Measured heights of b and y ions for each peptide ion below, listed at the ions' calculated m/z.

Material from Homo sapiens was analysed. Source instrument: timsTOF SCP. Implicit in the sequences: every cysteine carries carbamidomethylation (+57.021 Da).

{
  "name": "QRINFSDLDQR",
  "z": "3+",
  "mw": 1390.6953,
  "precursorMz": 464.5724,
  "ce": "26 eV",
  "msms": [[303.178,39,"y2"],[330.185,32,"b5^2"],[398.251,19,"b3"],[418.204,26,"y3"],[431.214,23,"b7^2"],[512.294,100,"b4"],[531.289,32,"y4"],[632.326,21,"y10^2"],[646.315,22,"y5"],[659.362,24,"b5"],[733.348,26,"y6"],[861.421,27,"b7"]]
}

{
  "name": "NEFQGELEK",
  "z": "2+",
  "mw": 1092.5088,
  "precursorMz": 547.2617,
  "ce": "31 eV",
  "msms": [[244.093,76,"b2"],[389.239,80,"y3"],[391.161,60,"b3"],[575.304,78,"y5"],[703.362,100,"y6"],[850.430,86,"y7"],[979.473,16,"y8"]]
}

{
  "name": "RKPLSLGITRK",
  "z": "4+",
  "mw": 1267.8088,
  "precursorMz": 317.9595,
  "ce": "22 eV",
  "msms": [[382.256,77,"b3"],[404.262,70,"y3"],[517.346,100,"y4"],[574.367,72,"y5"],[582.372,66,"b5"],[774.483,29,"y7"]]
}

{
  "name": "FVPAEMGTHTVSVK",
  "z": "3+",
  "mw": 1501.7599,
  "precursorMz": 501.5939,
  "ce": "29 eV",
  "msms": [[333.213,100,"y3"],[432.282,45,"y4"],[480.253,52,"y9^2"],[533.329,40,"y5"],[544.774,63,"y10^2"],[580.292,72,"y11^2"],[628.819,72,"y12^2"],[629.300,55,"b12^2"],[670.388,76,"y6"],[771.436,54,"y7"],[828.457,31,"y8"],[959.498,52,"y9"],[1088.541,12,"y10"]]
}

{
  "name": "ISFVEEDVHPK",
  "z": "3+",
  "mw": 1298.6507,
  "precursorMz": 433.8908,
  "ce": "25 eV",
  "msms": [[201.123,85,"b2"],[244.166,100,"y2"],[480.293,72,"y4"],[550.275,83,"y9^2"],[593.791,61,"y10^2"],[595.320,50,"y5"],[724.362,23,"y6"],[853.405,37,"y7"],[952.473,81,"y8"]]
}

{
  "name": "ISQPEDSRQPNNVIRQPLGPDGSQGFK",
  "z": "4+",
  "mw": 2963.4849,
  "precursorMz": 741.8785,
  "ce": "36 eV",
  "msms": [[294.181,58,"y2"],[329.182,57,"b3"],[351.203,71,"y3"],[446.712,52,"y9^2"],[566.293,28,"y5"],[623.315,64,"y6"],[670.304,32,"b6"],[733.355,90,"b13^2"],[738.342,31,"y7"],[750.402,100,"y14^2"],[757.336,80,"b7"],[835.394,35,"y8"],[856.958,52,"y16^2"],[892.416,79,"y9"],[931.977,5,"b16^2"],[1104.585,52,"y20^2"]]
}

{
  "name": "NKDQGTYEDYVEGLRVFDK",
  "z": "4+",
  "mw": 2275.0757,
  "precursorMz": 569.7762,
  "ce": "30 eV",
  "msms": [[322.654,30,"b6^2"],[358.172,20,"b3"],[409.208,32,"y3"],[417.745,23,"y7^2"],[468.707,31,"b8^2"],[482.267,100,"y8^2"],[486.231,24,"b4"],[508.277,24,"y4"],[526.220,18,"b9^2"],[531.801,45,"y9^2"],[543.252,7,"b5"],[613.332,41,"y10^2"],[644.300,16,"b6"],[657.286,12,"b11^2"],[664.378,16,"y5"],[670.846,30,"y11^2"],[735.367,69,"y12^2"],[777.462,19,"y6"],[807.363,19,"b7"],[816.899,39,"y13^2"],[834.483,17,"y7"],[936.406,23,"b8"],[963.526,30,"y8"],[1051.433,18,"b9"],[1062.594,8,"y9"],[1225.658,16,"y10"],[1340.684,6,"y11"]]
}

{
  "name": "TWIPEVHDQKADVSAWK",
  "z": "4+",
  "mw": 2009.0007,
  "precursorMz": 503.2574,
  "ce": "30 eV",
  "msms": [[288.134,48,"b2"],[333.192,52,"y2"],[404.229,100,"y3"],[491.261,38,"y4"],[516.777,66,"y9^2"],[590.330,25,"y5"],[642.820,41,"y11^2"],[692.354,54,"y12^2"],[776.394,40,"y7"],[805.402,47,"y14^2"]]
}

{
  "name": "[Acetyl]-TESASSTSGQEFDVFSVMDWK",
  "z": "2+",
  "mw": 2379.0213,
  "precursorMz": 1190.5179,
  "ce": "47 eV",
  "msms": [[360.140,49,"b3"],[431.177,100,"b4"],[448.219,43,"y3"],[518.209,81,"b5"],[579.260,88,"y4"],[678.328,59,"y5"],[706.289,64,"b7"],[765.360,65,"y6"],[912.428,38,"y7"],[1107.444,65,"b11"],[1273.592,45,"y10"]]
}